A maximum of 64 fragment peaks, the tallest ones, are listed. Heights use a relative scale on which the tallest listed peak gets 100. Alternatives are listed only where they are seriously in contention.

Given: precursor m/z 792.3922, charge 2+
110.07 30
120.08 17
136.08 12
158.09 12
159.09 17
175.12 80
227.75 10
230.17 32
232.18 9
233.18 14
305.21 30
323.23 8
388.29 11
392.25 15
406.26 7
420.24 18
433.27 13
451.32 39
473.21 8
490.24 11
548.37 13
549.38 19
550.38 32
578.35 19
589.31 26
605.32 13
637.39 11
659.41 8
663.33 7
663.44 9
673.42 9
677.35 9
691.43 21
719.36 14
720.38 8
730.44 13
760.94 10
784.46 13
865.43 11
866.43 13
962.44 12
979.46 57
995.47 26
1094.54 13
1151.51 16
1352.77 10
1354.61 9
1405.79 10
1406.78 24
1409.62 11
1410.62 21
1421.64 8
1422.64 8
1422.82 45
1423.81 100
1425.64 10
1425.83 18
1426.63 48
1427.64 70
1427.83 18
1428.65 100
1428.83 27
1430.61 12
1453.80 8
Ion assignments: {"y1+": 175.12, "y3+": 490.24, "y4+": 589.31, "y6+": 865.43, "y7+": 979.46, "y9+": 1151.51, "b1+": 433.27, "b3+": 605.32, "b4+": 719.36, "b5+": 866.43, "b6+": 995.47, "b7+": 1094.54, "y1-NH3+": 158.09, "y3-NH3+": 473.21, "y7-NH3+": 962.44, "F immonium": 120.08, "W immonium": 159.09, "cleaved tag": 305.21}
First choice: [+304.2071]-QGDNFEVWER
Assignment confidence: 99%
Modifications: a TMTpro tag on the N-terminus; Theoretical neutral mass: 1582.7701 Da; Error: -0.1 ppm; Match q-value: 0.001; Protein: Alpha-galactosidase A (GLA, P06280); Residues: 333-342; Species: Homo sapiens; Residues the ladder does not order: G2-D3, W8-E9

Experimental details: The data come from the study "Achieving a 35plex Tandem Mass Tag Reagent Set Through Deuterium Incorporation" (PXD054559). Derived from Homo sapiens. Recorded for this sample: material: cells. Cleavage enzyme: trypsin. Spectra were acquired by HCD fragmentation.